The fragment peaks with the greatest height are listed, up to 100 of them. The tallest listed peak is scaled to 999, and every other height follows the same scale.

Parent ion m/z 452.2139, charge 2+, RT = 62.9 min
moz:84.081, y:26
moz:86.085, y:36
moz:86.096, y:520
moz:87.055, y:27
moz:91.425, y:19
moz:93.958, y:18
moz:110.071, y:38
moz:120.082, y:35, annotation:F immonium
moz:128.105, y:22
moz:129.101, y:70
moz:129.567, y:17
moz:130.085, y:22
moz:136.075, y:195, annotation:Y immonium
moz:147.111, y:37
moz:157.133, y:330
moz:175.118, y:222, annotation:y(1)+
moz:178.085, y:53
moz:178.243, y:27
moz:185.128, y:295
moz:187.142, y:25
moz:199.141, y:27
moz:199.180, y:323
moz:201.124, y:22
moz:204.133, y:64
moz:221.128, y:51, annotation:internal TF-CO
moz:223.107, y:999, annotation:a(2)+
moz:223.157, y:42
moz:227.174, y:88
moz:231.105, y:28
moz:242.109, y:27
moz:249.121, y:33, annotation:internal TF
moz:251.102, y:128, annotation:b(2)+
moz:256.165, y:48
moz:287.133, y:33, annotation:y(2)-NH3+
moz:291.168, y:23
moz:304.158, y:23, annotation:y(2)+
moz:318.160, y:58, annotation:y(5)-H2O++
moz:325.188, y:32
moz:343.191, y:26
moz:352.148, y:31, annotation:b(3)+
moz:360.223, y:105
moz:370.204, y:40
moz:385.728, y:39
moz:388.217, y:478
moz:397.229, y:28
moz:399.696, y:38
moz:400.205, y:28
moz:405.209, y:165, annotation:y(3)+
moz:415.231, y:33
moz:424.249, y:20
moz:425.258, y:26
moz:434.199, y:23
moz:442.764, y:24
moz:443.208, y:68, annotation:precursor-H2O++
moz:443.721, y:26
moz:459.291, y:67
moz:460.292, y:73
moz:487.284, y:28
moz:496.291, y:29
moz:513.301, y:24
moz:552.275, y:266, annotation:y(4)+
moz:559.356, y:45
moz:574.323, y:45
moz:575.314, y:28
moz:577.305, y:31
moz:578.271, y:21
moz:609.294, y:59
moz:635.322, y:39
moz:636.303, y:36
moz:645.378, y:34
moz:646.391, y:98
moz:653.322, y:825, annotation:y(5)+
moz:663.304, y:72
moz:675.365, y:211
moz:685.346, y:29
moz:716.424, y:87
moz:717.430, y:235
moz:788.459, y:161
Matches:
#1 SYTFTER | high
Formula: C40H58N10O14; Calculated mass: 902.4134 Da; Share of listed intensity explained: 40%; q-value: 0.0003; Measured neutral mass: 902.413 Da; Stretches of unproven order: S1-Y2

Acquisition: Sample conditions: organism: Saccharomyces cerevisiae. Protein digestion was performed with trypsin. The data were collected using HCD fragmentation.